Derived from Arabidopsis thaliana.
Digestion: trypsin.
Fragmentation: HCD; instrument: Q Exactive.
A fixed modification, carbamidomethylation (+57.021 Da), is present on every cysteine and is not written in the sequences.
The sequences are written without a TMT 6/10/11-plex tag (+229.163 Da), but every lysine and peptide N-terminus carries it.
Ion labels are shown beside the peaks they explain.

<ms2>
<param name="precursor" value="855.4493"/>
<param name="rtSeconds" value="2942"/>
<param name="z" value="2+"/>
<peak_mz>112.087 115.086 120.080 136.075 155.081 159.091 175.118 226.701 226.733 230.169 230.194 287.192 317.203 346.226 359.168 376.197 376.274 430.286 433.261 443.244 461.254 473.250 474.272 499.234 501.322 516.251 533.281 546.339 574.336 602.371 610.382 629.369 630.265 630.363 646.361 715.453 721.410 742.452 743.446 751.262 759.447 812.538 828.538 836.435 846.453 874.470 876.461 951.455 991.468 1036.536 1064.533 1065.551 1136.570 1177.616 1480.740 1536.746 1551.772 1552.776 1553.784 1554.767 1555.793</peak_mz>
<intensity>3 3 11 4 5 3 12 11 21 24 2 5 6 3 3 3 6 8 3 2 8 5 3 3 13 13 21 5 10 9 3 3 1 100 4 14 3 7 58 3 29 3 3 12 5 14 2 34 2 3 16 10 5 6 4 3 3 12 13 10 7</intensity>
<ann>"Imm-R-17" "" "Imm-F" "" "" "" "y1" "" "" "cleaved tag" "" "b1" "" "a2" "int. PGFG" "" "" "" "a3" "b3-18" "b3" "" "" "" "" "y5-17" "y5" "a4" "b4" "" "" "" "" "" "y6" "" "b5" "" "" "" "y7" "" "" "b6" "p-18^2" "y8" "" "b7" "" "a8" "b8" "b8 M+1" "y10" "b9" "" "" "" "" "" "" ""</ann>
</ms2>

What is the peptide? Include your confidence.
{"GSSIFDDLIPGFGR": 0.99}

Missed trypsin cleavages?
No missed cleavages.